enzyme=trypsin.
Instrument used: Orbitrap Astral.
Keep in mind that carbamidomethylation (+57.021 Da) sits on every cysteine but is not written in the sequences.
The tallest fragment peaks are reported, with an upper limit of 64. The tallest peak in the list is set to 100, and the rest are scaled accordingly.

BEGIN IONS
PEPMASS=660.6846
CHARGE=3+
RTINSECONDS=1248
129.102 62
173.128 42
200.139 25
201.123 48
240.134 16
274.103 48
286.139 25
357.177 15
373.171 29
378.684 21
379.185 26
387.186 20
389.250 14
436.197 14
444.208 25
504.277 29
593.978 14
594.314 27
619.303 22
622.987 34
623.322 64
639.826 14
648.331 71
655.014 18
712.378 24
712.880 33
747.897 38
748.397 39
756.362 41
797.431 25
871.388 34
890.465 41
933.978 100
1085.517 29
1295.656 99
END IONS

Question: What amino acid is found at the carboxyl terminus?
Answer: Arginine, i.e. R.

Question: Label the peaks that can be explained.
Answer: {"389.250": "y3 +LTR", "504.277": "y4 +D", "619.303": "y5 +D", "756.362": "y6 +H", "378.684": "y6^2", "871.388": "y7 +D", "436.197": "y7^2", "1085.517": "y9 +TL", "1295.656": "y11 +PL", "648.331": "y11^2", "712.378": "y12^2 +K", "747.897": "y13^2 +A", "797.431": "y14^2 +V", "890.465": "y16^2 +GE", "593.978": "y16^3", "933.978": "y17^2 +S", "622.987": "y17^3", "201.123": "b2 +IS", "387.186": "b4 +GE", "240.134": "b3-H2O", "173.128": "a2", "655.014": "prec-NH3^3", "200.139": "internal AK", "274.103": "internal SGE", "286.139": "internal GEV", "357.177": "internal GEVA", "373.171": "internal SGEV", "594.314": "y16^3 isotope", "623.322": "y17^3 isotope", "712.880": "y12^2 isotope", "748.397": "y13^2 isotope"}

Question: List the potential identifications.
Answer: ISGEVAKPLTLDHDDLTR (0.99)